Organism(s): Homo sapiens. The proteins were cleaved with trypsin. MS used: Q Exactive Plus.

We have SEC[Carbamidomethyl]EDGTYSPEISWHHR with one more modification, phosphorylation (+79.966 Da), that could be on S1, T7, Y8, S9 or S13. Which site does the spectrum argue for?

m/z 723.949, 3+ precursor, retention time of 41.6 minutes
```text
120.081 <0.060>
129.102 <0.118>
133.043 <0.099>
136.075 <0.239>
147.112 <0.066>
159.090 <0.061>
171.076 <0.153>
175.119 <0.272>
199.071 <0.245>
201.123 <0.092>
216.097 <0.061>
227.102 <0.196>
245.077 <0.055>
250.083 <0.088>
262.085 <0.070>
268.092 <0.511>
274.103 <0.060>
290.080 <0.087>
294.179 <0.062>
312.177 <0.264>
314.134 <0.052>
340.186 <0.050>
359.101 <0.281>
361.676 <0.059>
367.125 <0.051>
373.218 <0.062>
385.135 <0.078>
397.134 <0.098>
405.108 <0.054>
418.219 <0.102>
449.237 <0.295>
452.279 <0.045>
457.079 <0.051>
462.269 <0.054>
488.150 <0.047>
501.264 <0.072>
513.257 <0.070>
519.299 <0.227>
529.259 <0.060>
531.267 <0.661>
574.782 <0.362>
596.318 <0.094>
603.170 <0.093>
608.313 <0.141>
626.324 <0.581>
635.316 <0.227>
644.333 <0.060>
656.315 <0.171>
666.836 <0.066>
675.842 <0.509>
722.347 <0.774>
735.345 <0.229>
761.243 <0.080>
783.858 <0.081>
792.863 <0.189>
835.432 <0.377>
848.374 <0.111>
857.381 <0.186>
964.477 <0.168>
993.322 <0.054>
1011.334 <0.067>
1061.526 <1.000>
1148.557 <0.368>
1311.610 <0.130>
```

It is on S1, making the peptide S[Phospho]EC[Carbamidomethyl]EDGTYSPEISWHHR. Take y12^2 at 735.345, y13^2 at 792.863 and y14^2 at 857.381: this evidence fits S1 and not T7. Fits S1, not Y8: y12^2 at 735.345, y13^2 at 792.863 and y14^2 at 857.381. It is S1, and not S9, that fits y9^2 at 574.782, y12^2 at 735.345 and y9 at 1148.557.

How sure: 99%
Peak identities:
175.119,y1
312.177,y2
449.237,y3
635.316,y4
722.347,y5
361.676,y5^2
835.432,y6
418.219,y6^2
964.477,y7
1061.526,y8
531.267,y8^2
1148.557,y9
574.782,y9^2
1311.610,y10
656.315,y10^2
735.345,y12^2
792.863,y13^2
857.381,y14^2
457.079,b3
783.858,y13-H2O^2
848.374,y14-H2O^2
199.071,b2-H3PO4
359.101,b3-H3PO4
603.170,b5-H3PO4
761.243,b7-H3PO4
1011.334,b9-H3PO4
201.123,internal IS
227.102,internal PE
245.077,internal ED
262.085,internal EC[Carbamidomethyl]-CO
274.103,internal DGT
290.080,internal EC[Carbamidomethyl]
314.134,internal SPE
340.186,internal PEI
405.108,internal C[Carbamidomethyl]ED
133.043,imm C(cam)
136.075,imm Y
159.090,imm W